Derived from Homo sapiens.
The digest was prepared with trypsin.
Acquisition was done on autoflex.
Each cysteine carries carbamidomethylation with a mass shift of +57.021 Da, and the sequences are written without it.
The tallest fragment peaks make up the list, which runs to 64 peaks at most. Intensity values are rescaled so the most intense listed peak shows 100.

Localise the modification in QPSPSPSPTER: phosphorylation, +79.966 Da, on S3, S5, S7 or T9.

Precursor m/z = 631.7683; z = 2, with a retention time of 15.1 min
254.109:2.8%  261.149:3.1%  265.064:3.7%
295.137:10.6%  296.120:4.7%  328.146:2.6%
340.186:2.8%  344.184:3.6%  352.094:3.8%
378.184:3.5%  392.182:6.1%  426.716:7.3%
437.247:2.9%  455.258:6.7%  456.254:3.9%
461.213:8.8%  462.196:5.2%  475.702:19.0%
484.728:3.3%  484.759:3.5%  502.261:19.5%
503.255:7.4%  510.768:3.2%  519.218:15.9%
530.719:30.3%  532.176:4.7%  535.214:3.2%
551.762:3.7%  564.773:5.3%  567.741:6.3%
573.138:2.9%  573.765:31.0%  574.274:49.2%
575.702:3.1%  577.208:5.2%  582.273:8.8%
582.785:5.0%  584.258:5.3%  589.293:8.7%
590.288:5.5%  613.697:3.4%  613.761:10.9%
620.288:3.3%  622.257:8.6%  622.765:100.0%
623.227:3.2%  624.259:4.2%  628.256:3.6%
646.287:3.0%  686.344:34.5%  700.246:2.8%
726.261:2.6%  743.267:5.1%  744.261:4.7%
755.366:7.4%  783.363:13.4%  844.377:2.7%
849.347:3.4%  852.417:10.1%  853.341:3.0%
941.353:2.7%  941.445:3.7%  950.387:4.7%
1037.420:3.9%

The assignment to S5 agrees with y8^2+ at 475.702, y7 at 853.341 and y8 at 950.387, while the assignment to S3 does not. Fits S5, not S7: b5 at 577.208, y5 at 589.293 and y6 at 686.344. When tested against y4 at 502.261, y5 at 589.293 and y6 at 686.344, the placement at S5 holds and the placement at T9 does not. QPSPS[+79.9663]PSPTER, with S5 as the site.

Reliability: 99%
Assigned peaks:
m/z 295.137: b3-H2O
m/z 296.120: b3-NH3
m/z 378.184: y7-H3PO4^2+
m/z 426.716: y8-H3PO4^2+
m/z 475.702: y8^2+
m/z 502.261: y4
m/z 519.218: y9^2+
m/z 567.741: y10^2+
m/z 577.208: b5
m/z 582.785: precursor-H3PO4^2+
m/z 589.293: y5
m/z 622.765: precursor-H2O^2+
m/z 686.344: y6
m/z 743.267: b7-H2O
m/z 744.261: b7-NH3
m/z 755.366: y7-H3PO4
m/z 852.417: y8-H3PO4
m/z 853.341: y7
m/z 950.387: y8
m/z 1037.420: y9